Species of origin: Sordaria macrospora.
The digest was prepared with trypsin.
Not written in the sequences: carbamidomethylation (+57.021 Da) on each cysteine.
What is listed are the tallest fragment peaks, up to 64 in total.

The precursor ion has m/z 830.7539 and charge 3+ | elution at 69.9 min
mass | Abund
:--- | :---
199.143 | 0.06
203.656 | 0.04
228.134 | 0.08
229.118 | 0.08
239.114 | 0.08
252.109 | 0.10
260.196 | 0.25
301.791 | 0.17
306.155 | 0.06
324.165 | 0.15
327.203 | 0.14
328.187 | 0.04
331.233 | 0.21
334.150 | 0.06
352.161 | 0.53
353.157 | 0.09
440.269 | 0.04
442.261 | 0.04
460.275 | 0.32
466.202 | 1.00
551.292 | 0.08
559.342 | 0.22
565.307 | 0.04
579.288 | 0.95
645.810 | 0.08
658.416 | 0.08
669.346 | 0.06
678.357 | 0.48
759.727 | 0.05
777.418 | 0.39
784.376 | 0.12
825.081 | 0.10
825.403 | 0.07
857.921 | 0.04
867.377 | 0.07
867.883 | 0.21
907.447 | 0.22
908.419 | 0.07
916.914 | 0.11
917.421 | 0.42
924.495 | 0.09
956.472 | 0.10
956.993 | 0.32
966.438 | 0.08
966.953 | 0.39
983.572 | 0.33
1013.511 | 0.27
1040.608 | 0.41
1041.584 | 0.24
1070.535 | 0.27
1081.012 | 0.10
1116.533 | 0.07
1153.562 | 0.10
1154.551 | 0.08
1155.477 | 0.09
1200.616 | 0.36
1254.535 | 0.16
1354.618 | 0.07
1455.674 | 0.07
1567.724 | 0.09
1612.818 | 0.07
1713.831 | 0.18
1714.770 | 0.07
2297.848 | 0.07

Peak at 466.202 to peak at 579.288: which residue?
gap=113.086; residue=leucine or isoleucine (L/I); residue mass=113.084

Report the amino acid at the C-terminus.
It is lysine (K).

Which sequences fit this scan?
1) [Acetyl]-ATHNIVVFGGDHCGPEVVVEAIK (confidence 0.99)

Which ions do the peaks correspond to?
466.202 = b4; 579.288 = b5; 352.161 = b3; 678.357 = b6; 1040.608 = y10; 777.418 = b7; 1200.616 = y11; 983.572 = y9; 460.275 = y4; 260.196 = y2; 559.342 = y5; 331.233 = y3; 1713.831 = y16; 324.165 = a3; 327.203 = int NIV; 916.914 = b17++; 825.081 = precursor-NH3+++; 956.472 = y18++; 1153.562 = b11; 252.109 = int HN; 924.495 = b8; 353.157 = int THN; 551.292 = a5; 229.118 = int EV; 658.416 = y6; 645.810 = b12++; 966.438 = b18++; 228.134 = int NI; 239.114 = int TH; 908.419 = b17-NH3++; 867.377 = b16++; 334.150 = b3-H2O; 199.143 = int VV; 669.346 = y12++; 328.187 = int EVV; 442.261 = y4-H2O

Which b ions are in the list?
b3, b4, b5, b6, b7, b8, b11, b12, b16, b17 and b18.